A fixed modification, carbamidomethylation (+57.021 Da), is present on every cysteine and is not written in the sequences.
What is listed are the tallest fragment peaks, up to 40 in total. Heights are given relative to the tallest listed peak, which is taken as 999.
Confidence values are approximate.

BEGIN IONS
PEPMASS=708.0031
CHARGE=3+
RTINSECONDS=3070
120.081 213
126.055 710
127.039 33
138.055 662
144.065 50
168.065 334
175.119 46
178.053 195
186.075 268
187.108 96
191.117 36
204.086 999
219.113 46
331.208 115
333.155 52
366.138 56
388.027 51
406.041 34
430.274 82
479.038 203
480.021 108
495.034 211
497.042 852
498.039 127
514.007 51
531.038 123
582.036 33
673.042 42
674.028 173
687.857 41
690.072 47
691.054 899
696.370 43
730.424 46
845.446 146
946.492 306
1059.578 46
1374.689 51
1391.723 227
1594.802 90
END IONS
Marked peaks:
- 120.081: immonium F
- 138.055: oxonium HexNAc fragment
- 144.065: oxonium HexNAc fragment
- 168.065: oxonium HexNAc-2H2O
- 175.119: y1
- 186.075: oxonium HexNAc-H2O
- 187.108: int(SV)
- 191.117: a2
- 204.086: oxonium HexNAc
- 219.113: b2
- 331.208: y3
- 333.155: b3
- 366.138: oxonium HexHexNAc
- 430.274: y4
- 696.370: Y0++
- 730.424: y7
- 845.446: y8
- 946.492: y9
- 1059.578: y10
- 1391.723: Y0
- 1594.802: Y1
Putative peptide: FAN(HexNAc2Hex2)ITDNSVVGVR
Estimated confidence: 0.90
Competing matches: none found
Molecular formula: C88H144N20O40 | Theoretical neutral mass: 2120.9849 Da | Explained intensity: 50% | Backbone bonds with an ion: 8 of 12 | Measured neutral mass: 2120.987 Da | Residues the ladder does not order: F1-A2, N7-V9, G11-V12

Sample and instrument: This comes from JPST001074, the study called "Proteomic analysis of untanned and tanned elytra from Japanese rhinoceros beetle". Experimental condition: material: elytra; time: tanned elytra stage; method: TripleTOF 5600. Proteins were cut into peptides with trypsin.